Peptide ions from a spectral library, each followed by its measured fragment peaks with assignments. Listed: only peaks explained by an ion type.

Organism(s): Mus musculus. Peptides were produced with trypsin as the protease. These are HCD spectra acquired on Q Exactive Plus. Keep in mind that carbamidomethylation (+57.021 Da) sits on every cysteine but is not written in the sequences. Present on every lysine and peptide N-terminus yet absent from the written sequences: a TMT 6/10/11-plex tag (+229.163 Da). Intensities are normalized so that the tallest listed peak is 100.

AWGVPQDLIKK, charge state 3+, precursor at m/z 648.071
mz 101.071 abund 5.5 "imm. Q"; mz 159.091 abund 14.0 "imm. W"; mz 230.169 abund 100.0 "whole tag"; mz 273.211 abund 14.9 "a1"; mz 301.206 abund 29.3 "b1"
mz 341.144 abund 11.0 "internal PQD"; mz 367.268 abund 2.8 "y2(2+)"; mz 376.274 abund 34.7 "y1"; mz 423.811 abund 2.7 "y3(2+)"; mz 459.288 abund 3.8 "a2"
mz 480.353 abund 32.8 "y4(2+)"; mz 487.284 abund 10.7 "b2"; mz 537.866 abund 3.0 "y5(2+)"; mz 544.306 abund 30.1 "b3"; mz 615.380 abund 17.3 "a4"
mz 643.373 abund 30.4 "b4"; mz 650.421 abund 30.6 "y7(2+)"; mz 728.465 abund 3.6 "y9(2+)"; mz 728.966 abund 4.3 "y9(2+) M+1"; mz 733.529 abund 7.1 "y2"
mz 821.504 abund 4.3 "y10(2+)"; mz 846.610 abund 2.5 "y3"; mz 959.700 abund 2.6 "y4"; mz 983.511 abund 9.2 "b7"; mz 1299.833 abund 9.9 "y7"
ID confidence: very strong, 99%

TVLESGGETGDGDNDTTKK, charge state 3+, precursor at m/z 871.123
mz 102.055 abund 4.0 "imm. E"; mz 230.170 abund 100.0 "whole tag"; mz 303.222 abund 11.6 "a1"; mz 331.217 abund 26.2 "b1"; mz 376.275 abund 21.4 "y1"
mz 402.291 abund 9.0 "a2"; mz 412.274 abund 3.8 "b2-H2O"; mz 430.285 abund 28.9 "b2"; mz 468.317 abund 47.2 "y4(2+)"; mz 543.370 abund 20.5 "b3"
mz 582.851 abund 29.3 "y6(2+)"; mz 668.875 abund 28.8 "y8(2+)"; mz 672.412 abund 21.6 "b4"; mz 733.529 abund 3.4 "y2"; mz 754.898 abund 5.3 "y10(2+)"
mz 759.442 abund 4.6 "b5"; mz 805.421 abund 6.1 "y11(2+)"; mz 816.462 abund 4.3 "b6"; mz 834.577 abund 4.5 "y3"; mz 865.118 abund 5.0 "prec-H2O(3+)"
mz 865.453 abund 22.0 "prec-NH3(3+)"; mz 873.486 abund 7.4 "b7"; mz 935.625 abund 4.8 "y4"; mz 970.482 abund 3.9 "y15(2+)"; mz 970.977 abund 6.9 "y15(2+) M+1"
mz 1002.524 abund 5.0 "b8"; mz 1026.497 abund 3.4 "y16-NH3(2+)"; mz 1091.538 abund 5.8 "y17(2+)"; mz 1275.624 abund 9.4 "b11"; mz 1447.679 abund 6.4 "b13"
mz 1676.726 abund 3.4 "b15"; mz 1677.735 abund 4.9 "b15 M+1"
ID confidence: very strong, 99%

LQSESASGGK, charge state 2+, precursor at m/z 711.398
mz 230.169 abund 100.0 "whole tag"; mz 315.258 abund 22.2 "a1"; mz 343.252 abund 34.8 "b1"; mz 376.274 abund 9.8 "y1"; mz 433.295 abund 8.6 "y2"
mz 443.315 abund 3.6 "a2"; mz 471.310 abund 22.4 "b2"; mz 490.316 abund 14.9 "y3"; mz 530.347 abund 4.1 "a3"; mz 558.343 abund 7.5 "b3"
mz 577.348 abund 16.7 "y4"; mz 648.384 abund 10.0 "y5"; mz 659.391 abund 5.5 "a4"; mz 669.374 abund 2.7 "b4-H2O"; mz 687.383 abund 17.7 "b4"
mz 702.395 abund 8.3 "prec-H2O(2+)"; mz 735.416 abund 15.8 "y6"; mz 746.421 abund 2.4 "a5"; mz 774.414 abund 10.6 "b5"; mz 817.456 abund 2.0 "a6"
mz 827.439 abund 1.0 "b6-H2O"; mz 845.450 abund 8.0 "b6"; mz 864.456 abund 5.8 "y7"; mz 932.485 abund 5.6 "b7"; mz 951.488 abund 13.4 "y8"
mz 989.503 abund 3.3 "b8"; mz 1046.527 abund 1.9 "b9"; mz 1061.532 abund 2.4 "y9-H2O"; mz 1062.522 abund 4.0 "y9-NH3"; mz 1079.545 abund 11.4 "y9"
ID confidence: very strong, 99%